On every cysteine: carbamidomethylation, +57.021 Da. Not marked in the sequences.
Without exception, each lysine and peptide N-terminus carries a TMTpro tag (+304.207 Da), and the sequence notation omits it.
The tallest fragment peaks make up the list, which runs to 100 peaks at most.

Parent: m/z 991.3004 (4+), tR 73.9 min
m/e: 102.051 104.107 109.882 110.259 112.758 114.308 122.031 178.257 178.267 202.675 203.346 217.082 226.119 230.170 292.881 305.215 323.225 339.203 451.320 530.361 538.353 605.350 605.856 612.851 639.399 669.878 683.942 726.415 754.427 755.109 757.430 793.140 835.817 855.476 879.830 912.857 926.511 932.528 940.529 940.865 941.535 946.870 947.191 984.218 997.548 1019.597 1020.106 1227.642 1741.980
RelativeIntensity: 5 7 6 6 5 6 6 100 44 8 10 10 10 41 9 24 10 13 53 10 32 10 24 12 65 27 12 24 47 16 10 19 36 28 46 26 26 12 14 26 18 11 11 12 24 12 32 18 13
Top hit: KEVEDELGPKPQLEMVTEAATDTSK - 0.99
Modified residues: only the fixed ones
Mass error: +0.3 ppm
Bonds covered: 14 of 24
Taxon: Mus musculus
Observed mass: 3961.172 Da
Residues whose order the peaks leave open: K1-D5, G8-K10, P11-Q12, L13-E14, M15-V16, T17-E18
Peak identities:
| m/z | ion |
|---|---|
| 451.32 | y1 |
| 538.35 | y2 |
| 639.40 | y3 |
| 754.43 | y4 |
| 855.48 | y5 |
| 926.51 | y6 |
| 997.55 | y7 |
| 1227.64 | y9 |
| 605.35 | b5^2 |
| 669.88 | b6^2 |
| 726.42 | b7^2 |
| 1019.60 | b10^2 |
| 755.11 | b12^3 |
| 835.82 | b14^3 |
| 339.20 | internal PQL |
| 305.22 | whole tag |

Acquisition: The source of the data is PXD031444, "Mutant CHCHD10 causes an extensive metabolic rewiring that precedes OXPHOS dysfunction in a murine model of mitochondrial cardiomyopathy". The sample was taken from Mus musculus. Sample conditions: material: heart. Protease used: trypsin. The peptide ions were fragmented by HCD; the mass spectrometer was Orbitrap Fusion Lumos.